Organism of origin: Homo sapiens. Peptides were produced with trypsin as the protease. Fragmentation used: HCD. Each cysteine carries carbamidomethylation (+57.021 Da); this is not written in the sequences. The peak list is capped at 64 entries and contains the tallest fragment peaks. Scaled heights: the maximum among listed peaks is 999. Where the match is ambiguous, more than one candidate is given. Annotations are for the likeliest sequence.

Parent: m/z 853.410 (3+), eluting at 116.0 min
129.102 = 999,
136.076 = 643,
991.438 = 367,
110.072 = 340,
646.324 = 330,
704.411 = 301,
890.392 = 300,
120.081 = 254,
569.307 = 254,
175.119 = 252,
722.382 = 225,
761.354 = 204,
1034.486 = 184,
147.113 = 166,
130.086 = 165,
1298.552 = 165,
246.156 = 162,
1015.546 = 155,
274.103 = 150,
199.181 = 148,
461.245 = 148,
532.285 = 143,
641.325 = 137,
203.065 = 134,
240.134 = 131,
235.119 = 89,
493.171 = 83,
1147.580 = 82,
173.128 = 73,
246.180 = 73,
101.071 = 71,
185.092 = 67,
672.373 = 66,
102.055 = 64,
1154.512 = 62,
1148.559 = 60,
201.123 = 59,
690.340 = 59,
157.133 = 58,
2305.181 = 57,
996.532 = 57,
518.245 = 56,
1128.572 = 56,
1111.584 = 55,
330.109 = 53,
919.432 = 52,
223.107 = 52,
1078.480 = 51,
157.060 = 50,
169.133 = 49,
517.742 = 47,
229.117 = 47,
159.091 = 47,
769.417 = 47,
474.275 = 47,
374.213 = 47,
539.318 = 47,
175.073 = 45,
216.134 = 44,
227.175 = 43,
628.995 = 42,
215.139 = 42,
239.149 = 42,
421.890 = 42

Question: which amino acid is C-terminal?
R, that is, arginine.

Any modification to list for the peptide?
The answer is yes: oxidation on M8.

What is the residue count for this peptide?
24 amino acid residues.

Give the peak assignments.
175.119 y1 +R; 246.156 y2 +A; 374.213 y3 +Q; 461.245 y4 +S; 532.285 y5 +A; 646.324 y6 +N; 761.354 y7 +D; 890.392 y8 +E; 991.438 y9 +T; 1154.512 y10 +Y; 1298.552 y12 +GS; 203.065 b2 +SD; 274.103 b3 +A; 1034.486 b10; 517.742 b10^2; 1147.580 b11 +L; 641.325 b7-H2O; 175.073 a2; 199.181 int(LL-CO); 201.123 int(VE-CO); 216.134 int(SK); 227.175 int(LL); 229.117 int(VE); 474.275 int(KVM(+15.99)V); 101.071 imm Q; 102.055 imm E; 136.076 imm Y; 518.245 b10^2+i

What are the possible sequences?
SDAASKVM(+15.99)VELLGSYTEDNASQAR (high)

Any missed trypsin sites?
The number of missed sites is 1: after K6.

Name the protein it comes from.
Eukaryotic translation initiation factor 3 subunit M (EIF3M, Q7L2H7), residues 178 to 201.

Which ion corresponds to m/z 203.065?
That's b2 at m/z 203.065, in other words the first 2 residues (SD), charge 1+.